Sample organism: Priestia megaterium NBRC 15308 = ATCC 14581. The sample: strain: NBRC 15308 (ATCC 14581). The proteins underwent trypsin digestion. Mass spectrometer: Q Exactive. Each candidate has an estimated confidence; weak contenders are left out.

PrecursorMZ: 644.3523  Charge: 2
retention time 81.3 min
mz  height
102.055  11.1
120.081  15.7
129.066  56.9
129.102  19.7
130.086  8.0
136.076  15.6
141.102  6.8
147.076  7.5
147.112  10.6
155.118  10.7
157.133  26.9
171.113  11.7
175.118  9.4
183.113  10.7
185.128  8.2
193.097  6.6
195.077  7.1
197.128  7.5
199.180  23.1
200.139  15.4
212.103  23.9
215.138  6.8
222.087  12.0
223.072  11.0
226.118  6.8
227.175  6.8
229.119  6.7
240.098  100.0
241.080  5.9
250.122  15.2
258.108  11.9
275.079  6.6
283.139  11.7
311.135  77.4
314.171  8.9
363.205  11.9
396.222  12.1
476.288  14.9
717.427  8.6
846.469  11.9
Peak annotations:
ion	m/z
y1	147.112
y2	250.122
y3	363.205
y4	476.288
y7	717.427
y8	846.469
b2	258.108
y1-H2O	129.102
y1-NH3	130.086
b2-H2O	240.098
b2-NH3	241.080
b3-H2O	311.135
a1	102.055
internal-AI-CO	157.133
internal-AV	171.113
internal-AI	185.128
internal-LL-CO	199.180
internal-LL	227.175
internal-AIE	314.171
Rank 1: EQAIEAAVLLCK
How sure: 99%
PTMs: none
Theoretical neutral mass: 1286.6904 Da
Mass error: -0.3 ppm
Matched intensity: 59%
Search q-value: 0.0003
From protein: DUF2533 family protein (BG04_3752, A0A0B6ARM4)
Position in protein: 29-40
Observed mass: 1286.690 Da
Order not shown by the fragments: E1-Q2, A3-I4, A6-V8